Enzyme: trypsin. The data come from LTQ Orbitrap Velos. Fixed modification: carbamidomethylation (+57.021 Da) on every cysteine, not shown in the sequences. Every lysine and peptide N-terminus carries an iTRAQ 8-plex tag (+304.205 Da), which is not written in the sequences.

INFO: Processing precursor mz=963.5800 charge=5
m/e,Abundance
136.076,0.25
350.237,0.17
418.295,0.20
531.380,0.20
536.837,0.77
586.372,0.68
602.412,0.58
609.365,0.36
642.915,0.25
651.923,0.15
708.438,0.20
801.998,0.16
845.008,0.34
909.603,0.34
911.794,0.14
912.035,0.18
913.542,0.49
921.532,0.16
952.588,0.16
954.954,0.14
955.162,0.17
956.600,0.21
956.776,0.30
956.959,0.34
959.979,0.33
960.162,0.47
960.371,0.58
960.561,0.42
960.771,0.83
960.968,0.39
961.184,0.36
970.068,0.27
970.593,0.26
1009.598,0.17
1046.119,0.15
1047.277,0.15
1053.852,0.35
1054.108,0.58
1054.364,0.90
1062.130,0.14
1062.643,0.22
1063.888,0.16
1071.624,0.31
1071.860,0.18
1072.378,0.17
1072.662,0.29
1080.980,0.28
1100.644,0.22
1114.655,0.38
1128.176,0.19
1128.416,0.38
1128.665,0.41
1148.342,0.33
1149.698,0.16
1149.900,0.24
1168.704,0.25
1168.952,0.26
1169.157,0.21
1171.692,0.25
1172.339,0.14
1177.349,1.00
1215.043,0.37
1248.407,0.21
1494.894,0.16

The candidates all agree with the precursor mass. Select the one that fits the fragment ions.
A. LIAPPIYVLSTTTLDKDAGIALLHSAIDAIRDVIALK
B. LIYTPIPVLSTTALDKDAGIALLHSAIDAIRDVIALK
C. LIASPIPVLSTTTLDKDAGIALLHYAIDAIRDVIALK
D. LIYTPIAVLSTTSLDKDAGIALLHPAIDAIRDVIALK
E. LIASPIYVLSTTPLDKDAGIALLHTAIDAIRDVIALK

The answer is A. b and y ions matched to peaks: 21 for A, 13 for B, 5 for C, 4 for D and 6 for E.

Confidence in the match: confident, 99%
Fragment annotation:
y28(3+): 1177.349
b3: 602.412
p-NH3(5+)+i: 960.371
y14(2+): 913.542
p-NH3(5+): 960.162
y26(3+): 1114.655
y29(3+): 1215.043
y14(3+): 609.365
y13(2+): 845.008
b6: 909.603
y27(3+): 1148.342
p-H2O(5+): 959.979
b25(3+): 1071.624
b7: 1072.662
y25(3+): 1080.980
y15(2+): 970.068
immonium Y: 136.076
y9-H2O(2+): 642.915
y17(3+): 708.438
b2: 531.380
b1: 418.295
y23(3+): 1009.598
b23(2+): 1494.894
y24(3+): 1047.277
y9(2+): 651.923
y17(2+): 1062.130